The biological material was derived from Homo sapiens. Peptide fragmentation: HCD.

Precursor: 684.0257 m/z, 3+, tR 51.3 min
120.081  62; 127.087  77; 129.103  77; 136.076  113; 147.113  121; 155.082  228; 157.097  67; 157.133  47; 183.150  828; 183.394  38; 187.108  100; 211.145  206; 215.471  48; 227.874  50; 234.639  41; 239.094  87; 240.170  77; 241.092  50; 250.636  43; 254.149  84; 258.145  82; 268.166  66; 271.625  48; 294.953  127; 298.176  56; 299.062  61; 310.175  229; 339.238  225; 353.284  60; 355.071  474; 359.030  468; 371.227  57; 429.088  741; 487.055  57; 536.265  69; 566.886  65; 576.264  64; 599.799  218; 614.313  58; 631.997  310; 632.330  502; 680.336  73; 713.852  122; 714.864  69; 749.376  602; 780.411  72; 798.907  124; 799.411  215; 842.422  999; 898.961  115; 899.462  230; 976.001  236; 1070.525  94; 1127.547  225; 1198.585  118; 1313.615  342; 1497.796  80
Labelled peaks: 147.113 (y1), 310.175 (y2), 1070.525 (y8), 1127.547 (y9), 1198.585 (y10), 599.799 (y10²⁺), 1313.615 (y11), 713.852 (y12²⁺), 749.376 (y13²⁺), 798.907 (y14²⁺), 842.422 (y15²⁺), 898.961 (y16²⁺), 631.997 (y17³⁺), 976.001 (y18²⁺), 157.097 (b2), 254.149 (b3), 129.103 (a2), 258.145 (int(SVA)), 268.166 (int(GPI)), 298.176 (int(PIS)), 371.227 (int(ISVA)), 120.081 (imm F), 136.076 (imm Y), 632.330 (y17³⁺ 13C), 799.411 (y14²⁺ 13C), 899.462 (y16²⁺ 13C)
Sequences that fit:
1. VGPISVAIDAGHESFLFYK (very high, 99%)
Backbone bonds with an ion: 13 of 18
Protein's organism: Homo sapiens